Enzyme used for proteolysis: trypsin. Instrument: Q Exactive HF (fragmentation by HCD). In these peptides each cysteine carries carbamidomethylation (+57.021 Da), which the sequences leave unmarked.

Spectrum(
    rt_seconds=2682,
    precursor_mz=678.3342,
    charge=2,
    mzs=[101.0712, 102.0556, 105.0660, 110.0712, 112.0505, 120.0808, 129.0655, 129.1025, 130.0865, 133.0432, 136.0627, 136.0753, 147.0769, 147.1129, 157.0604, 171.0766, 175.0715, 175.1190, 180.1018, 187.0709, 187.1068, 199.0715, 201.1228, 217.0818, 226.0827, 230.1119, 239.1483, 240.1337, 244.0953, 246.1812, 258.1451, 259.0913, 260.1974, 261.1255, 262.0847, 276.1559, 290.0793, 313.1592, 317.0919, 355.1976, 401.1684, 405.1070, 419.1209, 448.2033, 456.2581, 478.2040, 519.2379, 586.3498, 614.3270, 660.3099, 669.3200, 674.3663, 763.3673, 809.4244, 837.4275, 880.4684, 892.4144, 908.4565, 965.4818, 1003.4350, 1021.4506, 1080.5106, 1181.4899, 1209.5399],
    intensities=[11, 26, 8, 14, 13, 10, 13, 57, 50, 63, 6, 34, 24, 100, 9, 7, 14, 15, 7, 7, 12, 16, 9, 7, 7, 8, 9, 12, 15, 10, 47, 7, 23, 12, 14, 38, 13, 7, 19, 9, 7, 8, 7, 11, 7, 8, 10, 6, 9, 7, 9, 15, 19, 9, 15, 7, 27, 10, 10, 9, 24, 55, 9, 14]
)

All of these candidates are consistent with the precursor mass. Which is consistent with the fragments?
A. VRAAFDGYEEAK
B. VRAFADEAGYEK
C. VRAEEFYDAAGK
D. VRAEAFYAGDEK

Answer: D, VRAEAFYAGDEK. For the b and y ions, the match counts are 2 for A, 4 for B, 3 for C and 11 for D.

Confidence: 99%
Assignments: y1 147.1129 | y1-H2O 129.1025 | b10 1080.5106 | y1-NH3 130.0865 | y2-H2O 258.1451 | y2 276.1559 | immonium Y 136.0753 | immonium E 102.0556 | b6 674.3663 | b7 837.4275 | b11 1209.5399 | internal AG 129.0655 | y4 448.2033 | internal AG-CO 101.0712 | y5 519.2379 | immonium F 120.0808 | b9 965.4818 | b8 908.4565 | a7 809.4244 | b2-NH3 239.1483 | precursor-H2O^2+ 669.3200 | a8 880.4684 | b4 456.2581